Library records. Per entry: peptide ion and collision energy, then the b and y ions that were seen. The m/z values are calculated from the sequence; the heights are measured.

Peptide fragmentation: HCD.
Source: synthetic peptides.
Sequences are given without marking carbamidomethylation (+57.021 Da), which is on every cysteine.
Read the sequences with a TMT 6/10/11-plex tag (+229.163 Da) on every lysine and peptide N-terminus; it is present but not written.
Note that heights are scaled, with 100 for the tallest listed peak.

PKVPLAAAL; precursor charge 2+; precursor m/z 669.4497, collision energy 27
productMz=203.139, I=3, annotation=y2
productMz=497.347, I=15, annotation=b5²⁺
productMz=532.865, I=31, annotation=b6²⁺
productMz=555.350, I=7, annotation=y6
productMz=568.384, I=67, annotation=b7²⁺
productMz=603.902, I=100, annotation=b8²⁺
productMz=684.481, I=1, annotation=b2
productMz=783.549, I=7, annotation=b3
productMz=993.686, I=1, annotation=b5
productMz=1064.723, I=1, annotation=b6
productMz=1135.760, I=1, annotation=b7

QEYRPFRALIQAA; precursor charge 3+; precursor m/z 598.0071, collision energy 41
productMz=120.081, I=24, annotation=immonium F
productMz=161.092, I=21, annotation=y2
productMz=289.151, I=4, annotation=y3
productMz=358.229, I=51, annotation=b1
productMz=402.235, I=3, annotation=y4
productMz=403.722, I=38, annotation=b4²⁺
productMz=487.271, I=100, annotation=b2
productMz=525.782, I=7, annotation=b6²⁺
productMz=571.843, I=4, annotation=y10²⁺
productMz=603.833, I=11, annotation=b7²⁺
productMz=639.351, I=12, annotation=b8²⁺
productMz=650.335, I=12, annotation=b3
productMz=653.375, I=50, annotation=y11²⁺
productMz=695.893, I=12, annotation=b9²⁺
productMz=717.896, I=7, annotation=y12²⁺
productMz=752.435, I=17, annotation=b10²⁺
productMz=816.465, I=7, annotation=b11²⁺
productMz=986.578, I=36, annotation=y9

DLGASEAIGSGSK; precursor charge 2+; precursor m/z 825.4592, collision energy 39
productMz=345.197, I=100, annotation=b1
productMz=376.276, I=25, annotation=y1
productMz=458.281, I=28, annotation=b2
productMz=463.308, I=14, annotation=y2
productMz=515.303, I=39, annotation=b3
productMz=520.329, I=24, annotation=y3
productMz=586.340, I=29, annotation=b4
productMz=607.361, I=18, annotation=y4
productMz=664.383, I=63, annotation=y5
productMz=673.372, I=20, annotation=b5
productMz=777.467, I=21, annotation=y6
productMz=802.414, I=45, annotation=b6
productMz=848.504, I=19, annotation=y7
productMz=873.452, I=44, annotation=b7
productMz=977.547, I=6, annotation=y8
productMz=986.536, I=15, annotation=b8
productMz=1043.557, I=6, annotation=b9
productMz=1064.578, I=9, annotation=y9
productMz=1130.589, I=3, annotation=b10
productMz=1135.616, I=4, annotation=y10
productMz=1187.611, I=1, annotation=b11
productMz=1192.637, I=8, annotation=y11
productMz=1274.643, I=1, annotation=b12
productMz=1305.721, I=7, annotation=y12

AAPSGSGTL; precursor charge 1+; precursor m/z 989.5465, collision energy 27
productMz=301.207, I=25, annotation=b1
productMz=372.244, I=100, annotation=b2
productMz=434.225, I=2, annotation=y5
productMz=469.297, I=5, annotation=b3
productMz=556.329, I=16, annotation=b4
productMz=613.351, I=12, annotation=b5
productMz=618.309, I=71, annotation=y7
productMz=689.346, I=36, annotation=y8
productMz=700.383, I=21, annotation=b6
productMz=757.404, I=11, annotation=b7
productMz=858.452, I=28, annotation=b8

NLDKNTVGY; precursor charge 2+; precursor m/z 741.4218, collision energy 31
productMz=182.081, I=2, annotation=y1
productMz=239.103, I=3, annotation=y2
productMz=344.213, I=21, annotation=b1
productMz=457.297, I=12, annotation=b2
productMz=465.295, I=12, annotation=b4²⁺
productMz=522.316, I=25, annotation=b5²⁺
productMz=572.324, I=70, annotation=b3
productMz=572.840, I=100, annotation=b6²⁺
productMz=622.374, I=96, annotation=b7²⁺
productMz=650.885, I=58, annotation=b8²⁺
productMz=910.520, I=50, annotation=y6
productMz=929.582, I=2, annotation=b4
productMz=1025.547, I=14, annotation=y7
productMz=1043.625, I=6, annotation=b5
productMz=1138.631, I=12, annotation=y8